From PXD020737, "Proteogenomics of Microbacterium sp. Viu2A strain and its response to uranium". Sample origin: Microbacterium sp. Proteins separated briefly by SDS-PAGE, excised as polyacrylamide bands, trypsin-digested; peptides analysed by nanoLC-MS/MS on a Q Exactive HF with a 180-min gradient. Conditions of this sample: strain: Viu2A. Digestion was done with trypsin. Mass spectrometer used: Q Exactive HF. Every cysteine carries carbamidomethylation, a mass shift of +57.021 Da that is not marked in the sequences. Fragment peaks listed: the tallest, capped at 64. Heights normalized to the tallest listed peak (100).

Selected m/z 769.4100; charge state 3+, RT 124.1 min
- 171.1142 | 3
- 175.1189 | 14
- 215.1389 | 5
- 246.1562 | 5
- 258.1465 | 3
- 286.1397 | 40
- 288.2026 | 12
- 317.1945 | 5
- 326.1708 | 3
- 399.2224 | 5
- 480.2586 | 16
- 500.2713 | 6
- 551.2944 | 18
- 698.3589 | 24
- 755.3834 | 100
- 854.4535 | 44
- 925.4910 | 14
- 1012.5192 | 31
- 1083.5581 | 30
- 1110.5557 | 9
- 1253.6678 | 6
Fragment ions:
LG internal: 171.1142
y1: 175.1189
IT internal: 215.1389
y2: 246.1562
a3: 258.1465
b3: 286.1397
y3: 317.1945
b4: 399.2224
y4: 480.2586
b5: 500.2713
y5: 551.2944
y6: 698.3589
b8: 755.3834
y8: 854.4535
b10: 925.4910
y10: 1012.5192
y11: 1083.5581
y13: 1253.6678
Putative IDs:
* GVEITTGPLGQGLASAVGFAYAAR	high, 99%
Calculated monoisotopic mass: 2305.2066 Da; Precursor mass error: +0.7 ppm; Share of listed intensity explained: 94%; Cleavages seen: 15 of 23; Order not fixed by the main ion series: G1-E3, T6-P8, L9-G10, G12-L13, S15-A16, V17-G18